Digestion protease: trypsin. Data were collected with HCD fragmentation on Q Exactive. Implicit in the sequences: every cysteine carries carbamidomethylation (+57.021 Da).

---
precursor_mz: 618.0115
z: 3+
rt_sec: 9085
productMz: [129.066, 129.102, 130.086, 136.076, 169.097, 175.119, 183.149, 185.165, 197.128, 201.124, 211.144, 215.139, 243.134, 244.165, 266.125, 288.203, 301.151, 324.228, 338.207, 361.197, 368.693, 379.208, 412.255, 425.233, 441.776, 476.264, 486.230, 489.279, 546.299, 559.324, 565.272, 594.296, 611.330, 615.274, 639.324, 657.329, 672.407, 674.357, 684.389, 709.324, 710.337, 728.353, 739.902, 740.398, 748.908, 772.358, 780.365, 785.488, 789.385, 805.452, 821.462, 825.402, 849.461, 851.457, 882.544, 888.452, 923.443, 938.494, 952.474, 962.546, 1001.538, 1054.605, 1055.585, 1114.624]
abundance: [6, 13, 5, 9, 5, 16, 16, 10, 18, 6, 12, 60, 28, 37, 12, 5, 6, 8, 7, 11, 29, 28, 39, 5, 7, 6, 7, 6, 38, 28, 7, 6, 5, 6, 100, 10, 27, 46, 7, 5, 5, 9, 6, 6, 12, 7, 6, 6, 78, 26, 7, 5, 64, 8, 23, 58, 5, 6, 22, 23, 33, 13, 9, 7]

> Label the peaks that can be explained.
244.165	y2
412.255	y4
559.324	y5
672.407	y6
785.488	y7
882.544	y8
441.776	y8++
684.389	y13++
748.908	y14++
805.452	y15++
243.134	b2
129.102	y1-H2O
130.086	y1-NH3
739.902	y14-H2O++
740.398	y14-NH3++
338.207	b3-H2O
952.474	b9-H2O
215.139	a2
301.151	int(KGD)
324.228	int(PLL)

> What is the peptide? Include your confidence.
EILEGQKGDPLLFPAPK
Estimated confidence: near certain
Also possible: none found